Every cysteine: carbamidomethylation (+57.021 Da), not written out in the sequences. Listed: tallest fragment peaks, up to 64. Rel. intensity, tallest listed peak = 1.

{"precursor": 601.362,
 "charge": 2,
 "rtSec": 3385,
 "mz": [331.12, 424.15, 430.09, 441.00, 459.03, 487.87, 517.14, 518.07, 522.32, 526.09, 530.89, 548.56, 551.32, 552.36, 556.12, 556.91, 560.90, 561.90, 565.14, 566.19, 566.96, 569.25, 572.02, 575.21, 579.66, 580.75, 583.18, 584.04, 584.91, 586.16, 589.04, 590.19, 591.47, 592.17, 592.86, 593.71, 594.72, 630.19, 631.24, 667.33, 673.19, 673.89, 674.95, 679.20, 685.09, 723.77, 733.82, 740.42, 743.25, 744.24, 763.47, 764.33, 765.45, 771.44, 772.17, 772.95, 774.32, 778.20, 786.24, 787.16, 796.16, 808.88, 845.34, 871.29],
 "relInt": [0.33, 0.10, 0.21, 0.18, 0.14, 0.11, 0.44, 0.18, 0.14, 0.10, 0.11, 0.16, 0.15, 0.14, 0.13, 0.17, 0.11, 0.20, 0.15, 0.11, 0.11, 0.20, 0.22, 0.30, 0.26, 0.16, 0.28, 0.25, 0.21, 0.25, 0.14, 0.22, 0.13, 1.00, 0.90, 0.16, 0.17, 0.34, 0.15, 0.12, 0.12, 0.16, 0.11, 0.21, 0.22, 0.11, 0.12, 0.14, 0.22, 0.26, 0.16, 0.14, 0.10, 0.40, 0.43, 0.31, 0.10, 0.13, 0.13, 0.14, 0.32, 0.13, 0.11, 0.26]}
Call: ASATQIISVALK (confident)
PTMs: none
Elemental formula: C53H96N14O17
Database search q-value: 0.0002
Precursor neutral mass: 1200.709 Da
Order taken from the database: A1-Q5, A10-K12
Fragment assignments: y3 at 331.12, y4 at 430.09, y5 at 517.14, y6 at 630.19, y7 at 743.25, b5 at 459.03, b6 at 572.02, b7 at 685.09, b8 at 772.17, b5-H2O at 441.00, b9 or y8 at 871.29, precursor-H2O(2+) at 592.17, y5 M+1 at 518.07, y6 M+1 at 631.24

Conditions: Untargeted LC-MS runs of samples labelled Opuntia (prickly pear cactus), in two groups coded E and EndoR that were acquired on different occasions. The digestion used trypsin. Fragmentation: CID. Low-resolution MS/MS; allow 0.5 m/z on fragment masses.